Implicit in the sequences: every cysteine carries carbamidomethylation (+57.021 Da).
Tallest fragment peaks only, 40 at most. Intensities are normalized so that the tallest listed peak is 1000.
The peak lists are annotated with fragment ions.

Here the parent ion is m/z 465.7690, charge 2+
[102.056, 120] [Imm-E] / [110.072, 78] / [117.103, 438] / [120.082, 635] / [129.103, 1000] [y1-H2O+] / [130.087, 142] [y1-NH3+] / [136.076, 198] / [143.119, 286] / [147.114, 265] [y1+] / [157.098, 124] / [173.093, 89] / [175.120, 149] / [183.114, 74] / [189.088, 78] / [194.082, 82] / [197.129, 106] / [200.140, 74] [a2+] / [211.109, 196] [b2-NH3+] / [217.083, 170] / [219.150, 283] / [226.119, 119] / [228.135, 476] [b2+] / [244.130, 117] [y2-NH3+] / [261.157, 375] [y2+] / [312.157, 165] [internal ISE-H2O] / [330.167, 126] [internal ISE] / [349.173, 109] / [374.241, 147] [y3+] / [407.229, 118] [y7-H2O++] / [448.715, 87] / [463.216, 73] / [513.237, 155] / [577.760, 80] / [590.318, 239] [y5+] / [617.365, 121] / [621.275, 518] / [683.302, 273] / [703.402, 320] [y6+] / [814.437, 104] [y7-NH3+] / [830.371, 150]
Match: VQISEINK 0.99
Source protein: Mitochondrial 37S ribosomal protein MRP51 (CAALFM_C204790CA, A0A1D8PH91) | Organism: Candida albicans | Neutral mass: 929.523 Da
Probable second peptide in the scan: VFGYNSDK [z=2] - y3+ 349.17, y4+ 463.22, y6+ 683.30, y7+ 830.37

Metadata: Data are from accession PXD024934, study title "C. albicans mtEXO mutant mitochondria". The sample was obtained from Candida albicans. The sample: material: isolated mitochondria; extract: FASP trypsin digest. Proteins were proteolysed with trypsin. Fragmentation: HCD; instrument: LTQ Orbitrap Elite.